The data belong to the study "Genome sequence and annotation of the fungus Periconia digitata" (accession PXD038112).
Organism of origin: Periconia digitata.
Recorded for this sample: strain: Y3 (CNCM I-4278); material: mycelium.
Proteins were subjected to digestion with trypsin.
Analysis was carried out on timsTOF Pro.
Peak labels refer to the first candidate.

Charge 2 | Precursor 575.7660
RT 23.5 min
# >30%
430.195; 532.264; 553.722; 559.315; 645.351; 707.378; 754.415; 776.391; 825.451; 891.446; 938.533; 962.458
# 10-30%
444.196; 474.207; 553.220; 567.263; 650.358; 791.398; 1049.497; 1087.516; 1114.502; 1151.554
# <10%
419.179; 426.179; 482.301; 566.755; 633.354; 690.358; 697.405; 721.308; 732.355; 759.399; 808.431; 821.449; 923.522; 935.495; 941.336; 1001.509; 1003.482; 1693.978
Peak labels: 419.179 [y(3)], 532.264 [y(4)], 645.351 [y(5)], 776.391 [y(6)], 962.458 [y(8)], 1049.497 [y(9)], 732.355 [b(7)], 566.755 [precursor-H2O++], 567.263 [precursor-NH3++]
Peptide matches:
1. TSADMLLEDR [near certain, 99%]
Chemical formula: C46H79N13O19S
Calculated monoisotopic mass: 1149.5336 Da
Precursor mass error: -14.0 ppm
Explained intensity: 33%
Bond coverage: 6 of 9
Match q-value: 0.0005
Taxon: Periconia digitata
Measured neutral mass: 1149.517 Da
Residues whose order the peaks leave open: A3-D4, E8-R10